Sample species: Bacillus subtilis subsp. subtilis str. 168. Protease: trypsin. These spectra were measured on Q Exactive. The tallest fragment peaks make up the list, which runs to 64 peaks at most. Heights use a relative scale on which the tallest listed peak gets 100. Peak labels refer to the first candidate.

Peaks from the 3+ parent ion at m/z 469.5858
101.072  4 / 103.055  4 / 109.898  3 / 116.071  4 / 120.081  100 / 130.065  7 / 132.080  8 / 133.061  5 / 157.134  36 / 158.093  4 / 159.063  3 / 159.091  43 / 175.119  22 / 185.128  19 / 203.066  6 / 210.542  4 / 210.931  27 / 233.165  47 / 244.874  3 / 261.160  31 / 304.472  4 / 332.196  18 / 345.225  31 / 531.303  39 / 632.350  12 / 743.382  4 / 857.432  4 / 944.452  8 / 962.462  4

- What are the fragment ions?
  120.081: immonium F; 233.165: a2+; 159.091: immonium W; 531.303: y4+; 157.134: int(LA-CO); 345.225: y3+; 261.160: b2+; 175.119: y1+; 185.128: int(LA); 332.196: b3+; 632.350: y5+; 944.452: y8-H2O+; 203.066: int(SD); 158.093: y1-NH3+; 857.432: y7-H2O+; 101.072: immonium Q; 962.462: y8+; 743.382: y6-NH3+

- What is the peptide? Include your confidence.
  FLALSDQTWGLR [0.99]